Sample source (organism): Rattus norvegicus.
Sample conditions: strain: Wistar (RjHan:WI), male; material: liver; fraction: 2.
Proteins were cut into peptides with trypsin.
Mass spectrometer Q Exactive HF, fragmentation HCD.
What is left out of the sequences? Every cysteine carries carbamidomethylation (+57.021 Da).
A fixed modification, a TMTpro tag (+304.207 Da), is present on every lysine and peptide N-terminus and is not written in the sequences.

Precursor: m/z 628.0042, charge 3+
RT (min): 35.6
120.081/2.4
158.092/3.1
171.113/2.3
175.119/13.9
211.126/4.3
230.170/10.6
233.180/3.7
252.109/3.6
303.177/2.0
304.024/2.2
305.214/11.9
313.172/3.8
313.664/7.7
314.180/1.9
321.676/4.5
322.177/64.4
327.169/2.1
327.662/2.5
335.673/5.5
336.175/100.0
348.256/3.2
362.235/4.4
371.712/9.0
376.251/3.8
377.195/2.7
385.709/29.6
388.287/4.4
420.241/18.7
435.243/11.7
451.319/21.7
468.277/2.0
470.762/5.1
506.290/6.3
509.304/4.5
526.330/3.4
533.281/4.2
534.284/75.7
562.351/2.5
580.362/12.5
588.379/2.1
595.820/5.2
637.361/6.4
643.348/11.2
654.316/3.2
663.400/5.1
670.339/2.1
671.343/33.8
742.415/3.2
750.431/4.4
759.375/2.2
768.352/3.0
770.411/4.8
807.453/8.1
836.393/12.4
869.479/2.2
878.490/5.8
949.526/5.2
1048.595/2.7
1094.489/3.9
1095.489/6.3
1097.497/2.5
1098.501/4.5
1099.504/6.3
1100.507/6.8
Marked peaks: 451.319 (y1 +K); 580.362 (y2 +E); 420.241 (b1 +D); 534.284 (b2 +N); 671.343 (b3 +H); 336.175 (b3(2+)); 770.411 (b4 +V); 385.709 (b4(2+)); 869.479 (b5 +V); 435.243 (b5(2+)); 470.762 (b6(2+) +A); 562.351 (y2-H2O); 663.400 (y3-CH4SO); 750.431 (y4-CH4SO); 807.453 (y5-CH4SO); 878.490 (y6-CH4SO); 949.526 (y7-CH4SO); 1048.595 (y8-CH4SO); 654.316 (b3-NH3); 327.169 (b3-H2O(2+)); 327.662 (b3-NH3(2+)); 377.195 (b4-NH3(2+)); 643.348 (a3); 742.415 (a4); 171.113 (VA internal); 252.109 (NH internal); 305.214 (intact tag)
Assignment: DNHVVAAGSM[Oxidation]EK
P(correct): 99%
Modifications: oxidation on M10
Theoretical neutral mass: 1880.9911 Da
Intensity explained: 62%
Protein: Nicotinate-nucleotide pyrophosphorylase [carboxylating] (Qprt, Q5I0M2)
Location: 172-183
Species: Rattus norvegicus
Residues whose order the peaks leave open: A7-M10